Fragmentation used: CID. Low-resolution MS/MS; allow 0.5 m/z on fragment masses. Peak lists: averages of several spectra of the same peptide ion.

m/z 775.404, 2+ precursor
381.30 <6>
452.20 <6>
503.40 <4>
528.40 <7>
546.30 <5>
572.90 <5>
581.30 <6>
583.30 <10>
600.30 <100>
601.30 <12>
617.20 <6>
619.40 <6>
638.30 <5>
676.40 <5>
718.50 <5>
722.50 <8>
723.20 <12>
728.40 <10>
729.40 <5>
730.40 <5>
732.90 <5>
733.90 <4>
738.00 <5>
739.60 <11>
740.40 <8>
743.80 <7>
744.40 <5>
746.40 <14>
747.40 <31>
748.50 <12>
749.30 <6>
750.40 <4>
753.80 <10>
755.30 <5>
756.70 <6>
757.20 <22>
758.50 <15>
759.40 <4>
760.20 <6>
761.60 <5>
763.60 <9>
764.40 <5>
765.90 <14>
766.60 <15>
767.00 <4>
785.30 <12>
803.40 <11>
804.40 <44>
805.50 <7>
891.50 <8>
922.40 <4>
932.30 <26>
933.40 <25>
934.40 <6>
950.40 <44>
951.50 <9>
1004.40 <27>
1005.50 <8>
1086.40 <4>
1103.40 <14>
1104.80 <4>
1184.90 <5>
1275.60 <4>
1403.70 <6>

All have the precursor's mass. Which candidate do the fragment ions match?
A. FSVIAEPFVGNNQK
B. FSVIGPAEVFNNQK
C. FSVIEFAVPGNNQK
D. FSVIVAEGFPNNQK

FSVIVAEGFPNNQK, candidate D.

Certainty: near certain, 99%
Fragment annotation: y5 (600.30), b9 (950.40), y7 (804.40), y6 (747.40), y9 (1004.40), y8 (933.40), precursor-18^2+ (766.60), y10 (1103.40), b7 (746.40), b8-18 (785.30), y5 13C (601.30), y6 13C (748.50), b8 (803.40), b7-18 (728.40), y5-17 (583.30), b9 13C (951.50), y9 13C (1005.50), y7 13C (805.50), b5-18 (528.40), y8 13C (934.40), b6 (617.20), b13 (1403.70), b5 (546.30), y10-17 (1086.40), b12 (1275.60)